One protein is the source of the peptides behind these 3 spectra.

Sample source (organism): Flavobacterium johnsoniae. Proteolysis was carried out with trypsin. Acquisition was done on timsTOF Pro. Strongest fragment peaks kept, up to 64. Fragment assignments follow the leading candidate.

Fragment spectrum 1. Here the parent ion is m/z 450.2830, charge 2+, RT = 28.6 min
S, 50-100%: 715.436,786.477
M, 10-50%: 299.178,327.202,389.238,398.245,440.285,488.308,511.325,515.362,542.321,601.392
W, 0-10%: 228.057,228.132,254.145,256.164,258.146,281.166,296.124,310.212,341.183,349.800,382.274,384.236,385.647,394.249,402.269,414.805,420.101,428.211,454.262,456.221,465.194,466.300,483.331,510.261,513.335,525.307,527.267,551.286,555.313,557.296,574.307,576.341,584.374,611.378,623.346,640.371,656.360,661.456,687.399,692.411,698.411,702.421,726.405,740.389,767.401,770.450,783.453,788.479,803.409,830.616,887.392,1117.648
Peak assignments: 389.238: y(3) +LEK, 488.308: y(4) +V, 601.392: y(5) +I, 715.436: y(6) +N, 786.477: y(7) +A, 511.325: b(5), 258.146: y(2)-H2O, 698.411: y(6)-NH3, 394.249: b(4)-H2O, 483.331: a(5), 327.202: NIV internal, 440.285: NIVL internal
Interpretation: IANIVLEK
Est. probability: 99%

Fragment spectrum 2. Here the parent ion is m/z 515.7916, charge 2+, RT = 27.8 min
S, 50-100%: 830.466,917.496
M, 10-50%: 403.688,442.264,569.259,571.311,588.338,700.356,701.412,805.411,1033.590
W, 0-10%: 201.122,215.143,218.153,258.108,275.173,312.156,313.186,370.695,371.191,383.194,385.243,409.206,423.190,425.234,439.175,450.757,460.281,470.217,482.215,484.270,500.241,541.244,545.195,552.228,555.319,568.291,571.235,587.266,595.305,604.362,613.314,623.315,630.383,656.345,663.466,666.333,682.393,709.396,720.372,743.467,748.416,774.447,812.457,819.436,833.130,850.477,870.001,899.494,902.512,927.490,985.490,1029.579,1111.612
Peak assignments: 218.153: y(2) +AK, 460.281: y(4) +EI, 588.338: y(5) +Q, 701.412: y(6) +L, 830.466: y(7) +E, 917.496: y(8) +S, 201.122: b(2) +LS, 571.311: b(5) +ELQ, 700.356: b(6) +E, 442.264: y(4)-H2O, 812.457: y(7)-H2O, 899.494: y(8)-H2O, 312.156: b(3)-H2O, 425.234: b(4)-H2O, 258.108: QE internal, 500.241: ELQE internal
Interpretation: LSELQEIAK
Est. probability: 99%

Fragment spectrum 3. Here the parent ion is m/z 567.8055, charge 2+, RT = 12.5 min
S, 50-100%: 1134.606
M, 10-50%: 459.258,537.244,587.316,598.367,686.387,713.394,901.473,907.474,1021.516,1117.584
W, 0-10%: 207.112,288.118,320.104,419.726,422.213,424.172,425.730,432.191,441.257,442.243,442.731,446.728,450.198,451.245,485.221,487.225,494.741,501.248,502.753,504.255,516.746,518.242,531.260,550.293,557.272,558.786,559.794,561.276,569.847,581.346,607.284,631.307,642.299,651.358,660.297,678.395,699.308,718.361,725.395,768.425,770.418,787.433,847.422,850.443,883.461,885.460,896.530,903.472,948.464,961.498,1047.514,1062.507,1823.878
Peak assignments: 598.367: y(5), 713.394: y(6) +D, 425.730: y(7)^2+ +H, 907.474: y(8) +G, 1021.516: y(9) +N, 422.213: b(4), 537.244: b(5) +D, 581.346: y(5)-NH3, 502.753: y(9)-NH3^2+, 1134.606: p
Interpretation: INGHDPQVVR
Est. probability: 99%
Probable co-eluting peptide: AYNTVQPASGK [z=2] - 450.198: b(4), 459.258: y(5), 587.316: y(6), 686.387: y(7), 787.433: y(8), 901.473: y(9)

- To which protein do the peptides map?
  Transcription termination factor Rho (rho, A0A1M5IP70).

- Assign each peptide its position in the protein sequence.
  LSELQEIAK (12-20), INGHDPQVVR (306-315), IANIVLEK (426-433).

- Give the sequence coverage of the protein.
  In residues: 27 of 602, or 4%.